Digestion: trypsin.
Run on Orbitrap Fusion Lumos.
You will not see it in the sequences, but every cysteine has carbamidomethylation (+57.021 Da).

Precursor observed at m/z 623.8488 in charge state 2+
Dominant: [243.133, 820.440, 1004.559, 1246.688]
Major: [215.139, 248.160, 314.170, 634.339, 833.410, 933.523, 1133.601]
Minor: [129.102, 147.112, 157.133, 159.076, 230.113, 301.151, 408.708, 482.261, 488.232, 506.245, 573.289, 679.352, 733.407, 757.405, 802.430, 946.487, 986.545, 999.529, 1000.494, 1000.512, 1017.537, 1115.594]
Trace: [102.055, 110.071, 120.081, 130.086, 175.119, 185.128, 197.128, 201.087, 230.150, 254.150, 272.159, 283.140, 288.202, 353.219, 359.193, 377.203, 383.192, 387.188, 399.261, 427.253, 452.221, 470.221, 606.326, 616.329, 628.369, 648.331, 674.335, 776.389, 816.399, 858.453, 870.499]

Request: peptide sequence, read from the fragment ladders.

The precursor is at m/z 623.8488, its charge is 2+, and its neutral mass is 1245.683 Da.

The y series is read from the C-terminus and starts from water plus a proton (19.018):
y1 147.112: +128.094 = K
y2 248.160: +101.048 = T
y3 377.203: +129.043 = E
y4 506.245: +129.042 = E
y5 634.339: +128.094 = K
y6 733.407: +99.068 = V
y7 820.440: +87.033 = S
y8 933.523: +113.083 = L/I
y9 1004.559: +71.036 = A
y10 1133.601: +129.042 = E
Step from the final y ion to the whole peptide (MH+): 113.09 = L/I

b ladder from the N-terminus, baseline proton = 1.007:
b2 243.133: +242.126 = a gap that could be E + L/I, or K + N
b3 314.170: +71.037 = A
b4 427.253: +113.083 = L/I
b? 870.499: +443.246 = an unresolved gap
b? 999.529: +129.030 = E
Subtracting water and the last b ion from MH+: 229.15 = a gap that could be K + T

The matching sequence is LEALSVKEETK, which has a calculated mass of 1245.682 Da. The mass differences alone cannot distinguish L from I.

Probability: 0.99
Annotation:
102.055 imm E
129.102 y1-H2O
130.086 y1-NH3
147.112 y1
157.133 int AL-CO
185.128 int AL
201.087 int EA
215.139 a2
230.150 y2-H2O
243.133 b2
248.160 y2
254.150 int ALS-H2O
272.159 int ALS
314.170 b3
359.193 y3-H2O
377.203 y3
387.188 int KEE
399.261 a4
427.253 b4
488.232 y4-H2O
506.245 y4
616.329 y5-H2O
634.339 y5
733.407 y6
802.430 y7-H2O
820.440 y7
870.499 b8
933.523 y8
986.545 y9-H2O
999.529 b9
1004.559 y9
1115.594 y10-H2O
1133.601 y10
1246.688 precursor